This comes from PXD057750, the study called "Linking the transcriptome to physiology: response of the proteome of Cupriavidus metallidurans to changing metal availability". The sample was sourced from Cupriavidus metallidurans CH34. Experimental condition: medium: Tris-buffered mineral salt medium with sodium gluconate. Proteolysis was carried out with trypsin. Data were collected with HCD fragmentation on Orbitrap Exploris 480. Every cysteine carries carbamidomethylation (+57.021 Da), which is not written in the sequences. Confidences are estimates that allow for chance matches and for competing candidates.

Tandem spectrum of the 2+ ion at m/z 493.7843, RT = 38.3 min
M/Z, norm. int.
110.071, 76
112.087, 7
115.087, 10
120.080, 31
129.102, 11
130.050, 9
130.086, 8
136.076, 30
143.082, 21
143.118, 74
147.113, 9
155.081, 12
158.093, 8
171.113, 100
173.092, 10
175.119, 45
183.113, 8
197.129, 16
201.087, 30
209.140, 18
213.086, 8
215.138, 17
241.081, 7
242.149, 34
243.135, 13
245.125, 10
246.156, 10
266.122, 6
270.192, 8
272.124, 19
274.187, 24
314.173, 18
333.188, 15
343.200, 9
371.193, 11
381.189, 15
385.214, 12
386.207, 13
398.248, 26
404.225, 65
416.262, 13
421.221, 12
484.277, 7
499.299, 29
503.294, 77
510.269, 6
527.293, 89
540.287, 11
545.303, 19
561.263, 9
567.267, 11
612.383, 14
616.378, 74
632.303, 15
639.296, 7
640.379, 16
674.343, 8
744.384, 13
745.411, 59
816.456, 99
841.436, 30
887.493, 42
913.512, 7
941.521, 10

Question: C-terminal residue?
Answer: Arginine [R].

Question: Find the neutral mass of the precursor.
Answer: (m/z − 1.00728) × 2 = 985.554 Da.

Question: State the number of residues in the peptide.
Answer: 10 residues long.

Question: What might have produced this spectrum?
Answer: VAAELVAASR [99%]

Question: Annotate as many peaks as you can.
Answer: 112.087 imm. R-NH3; 115.087 int AA-CO; 143.082 int AA; 143.118 a2; 158.093 y1-NH3; 171.113 b2; 173.092 int AE-CO; 175.119 y1; 201.087 int AE; 215.138 int EL-CO; 242.149 b3; 243.135 int EL; 245.125 y2-NH3; 272.124 int AAE; 314.173 int AEL; 333.188 y3; 371.193 b4; 404.225 y4; 484.277 b5; 503.294 y5; 616.378 y6; 816.456 y8; 887.493 y9
Looks chimeric with: RLQELPGFHQQK, charge 3, m/z 494.27; its peaks: 147.113 y1; 270.192 b2; 398.248 b3; 527.293 b4; 540.287 y4; 640.379 b5; 841.436 y7; 941.521 b8